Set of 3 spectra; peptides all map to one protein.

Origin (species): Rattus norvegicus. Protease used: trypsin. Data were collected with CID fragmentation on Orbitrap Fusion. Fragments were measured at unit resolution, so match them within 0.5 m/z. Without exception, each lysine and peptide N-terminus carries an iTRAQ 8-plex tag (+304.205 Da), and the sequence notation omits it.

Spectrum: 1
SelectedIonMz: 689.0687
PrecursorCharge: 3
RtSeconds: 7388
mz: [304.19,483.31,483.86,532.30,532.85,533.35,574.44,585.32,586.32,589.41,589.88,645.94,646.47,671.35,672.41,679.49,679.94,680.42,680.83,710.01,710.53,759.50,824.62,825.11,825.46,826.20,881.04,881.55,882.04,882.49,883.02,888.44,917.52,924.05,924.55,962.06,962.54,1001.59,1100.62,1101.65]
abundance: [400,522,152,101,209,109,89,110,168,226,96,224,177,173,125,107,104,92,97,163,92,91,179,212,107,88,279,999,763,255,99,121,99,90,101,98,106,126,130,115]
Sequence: LKDVLLQVEDER
Match confidence: 0.99
Other candidates: -
Assignments: y2 at 304.19; y7 at 888.44; y8 at 1001.59; y9 at 1100.62; b3²⁺ at 483.31; b4²⁺ at 532.85; b5²⁺ at 589.41; b6²⁺ at 645.94; b7²⁺ at 710.01; b8²⁺ at 759.50; b10²⁺ at 881.55; y9 iso1 at 1101.65

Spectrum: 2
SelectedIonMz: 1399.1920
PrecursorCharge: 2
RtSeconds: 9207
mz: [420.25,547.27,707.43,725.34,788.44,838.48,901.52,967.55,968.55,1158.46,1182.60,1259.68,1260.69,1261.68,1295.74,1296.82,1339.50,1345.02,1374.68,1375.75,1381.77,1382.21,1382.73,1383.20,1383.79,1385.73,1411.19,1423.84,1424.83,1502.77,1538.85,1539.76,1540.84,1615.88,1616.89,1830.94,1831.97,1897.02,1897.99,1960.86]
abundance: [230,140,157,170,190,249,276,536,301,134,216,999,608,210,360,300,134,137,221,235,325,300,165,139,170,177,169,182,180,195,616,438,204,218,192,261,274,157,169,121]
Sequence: DFSALESQLQDTQELLQEENR
Match confidence: 0.99
Other candidates: -
Assignments: y4 at 547.27; y6 at 788.44; y7 at 901.52; y9 at 1158.46; y10 at 1259.68; y11 at 1374.68; y12 at 1502.77; y13 at 1615.88; y15 at 1830.94; b1 at 420.25; b4 at 725.34; b5 at 838.48; b6 at 967.55; b8 at 1182.60; b9 at 1295.74; b10 at 1423.84; b11 at 1538.85; b14 at 1897.02; b4-H2O at 707.43; b6 iso1 at 968.55; y10 iso1 at 1260.69; b9 iso1 at 1296.82; y11 iso1 at 1375.75; b10 iso1 at 1424.83; b11 iso1 at 1539.76; y13 iso1 at 1616.89; y15 iso1 at 1831.97; b14 iso1 at 1897.99

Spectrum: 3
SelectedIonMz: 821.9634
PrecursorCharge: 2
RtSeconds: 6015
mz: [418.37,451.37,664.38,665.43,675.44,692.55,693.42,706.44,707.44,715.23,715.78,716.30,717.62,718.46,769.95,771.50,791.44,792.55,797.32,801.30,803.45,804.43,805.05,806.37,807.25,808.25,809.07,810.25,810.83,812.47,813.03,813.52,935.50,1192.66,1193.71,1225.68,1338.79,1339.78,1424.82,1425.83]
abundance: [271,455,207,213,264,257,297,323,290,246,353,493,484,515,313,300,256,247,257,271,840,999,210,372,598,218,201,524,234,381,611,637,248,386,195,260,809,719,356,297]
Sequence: LQEMESAVK
Match confidence: 0.95
Other candidates: -
Assignments: y1 at 451.37; y8 at 1225.68; b1 at 418.37; b3 at 675.44; b4 at 806.37; b5 at 935.50; b8 at 1192.66; parent-H2O²⁺ at 813.03; b8 iso1 at 1193.71

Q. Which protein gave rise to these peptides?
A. Myosin-9 (Myh9, Q62812).